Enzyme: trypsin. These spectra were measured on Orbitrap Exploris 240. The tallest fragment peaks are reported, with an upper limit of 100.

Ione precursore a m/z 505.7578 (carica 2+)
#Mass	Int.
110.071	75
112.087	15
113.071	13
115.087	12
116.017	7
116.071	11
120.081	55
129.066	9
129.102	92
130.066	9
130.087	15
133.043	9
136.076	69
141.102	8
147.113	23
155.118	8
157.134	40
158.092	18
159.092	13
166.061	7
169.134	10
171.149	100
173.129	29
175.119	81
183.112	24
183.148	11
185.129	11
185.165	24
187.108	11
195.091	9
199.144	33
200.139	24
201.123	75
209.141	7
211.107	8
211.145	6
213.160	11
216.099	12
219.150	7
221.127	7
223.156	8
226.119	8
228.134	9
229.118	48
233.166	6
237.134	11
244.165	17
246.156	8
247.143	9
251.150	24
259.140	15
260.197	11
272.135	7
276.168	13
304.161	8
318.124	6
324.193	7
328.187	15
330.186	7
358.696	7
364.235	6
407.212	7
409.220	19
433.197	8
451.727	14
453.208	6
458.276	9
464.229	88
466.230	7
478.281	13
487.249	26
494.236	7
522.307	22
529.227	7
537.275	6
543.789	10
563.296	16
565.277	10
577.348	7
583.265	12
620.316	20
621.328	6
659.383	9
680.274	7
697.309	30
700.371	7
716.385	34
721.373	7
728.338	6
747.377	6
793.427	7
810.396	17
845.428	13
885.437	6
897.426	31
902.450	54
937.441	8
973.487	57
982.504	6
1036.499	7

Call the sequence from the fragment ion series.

Taking the precursor at m/z 505.7578 with its charge of 2+, we get a neutral mass of 1009.501 Da.

The y ladder begins at 19.018 (water plus a proton) and is read from the C-terminus:
y1 175.119: +156.101 = R
y? 583.265: +408.146 = an unread stretch
y? 697.309: +114.044 = N
y? 810.396: +113.087 = L/I
y? 897.426: +87.030 = S
From the last y ion up to MH+: 113.08 = L/I

From these steps alone: LSLN(408.146 Da)R. I and L are not distinguished.

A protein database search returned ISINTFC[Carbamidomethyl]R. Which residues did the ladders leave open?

408.146: TFC[Carbamidomethyl], 408.147 by calculation
Peptide mass: 1009.502 Da (calculated).

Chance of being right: 0.99
Fragment assignments: imm. R-NH3 (112.09), imm. F (120.08), imm. C(cam) (133.04), y1-NH3 (158.09), a2 (173.13), y1 (175.12), b2-H2O (183.11), b2 (201.12), y2-NH3 (318.12), y4 (583.27), y5 (697.31), y6 (810.40), y7 (897.43)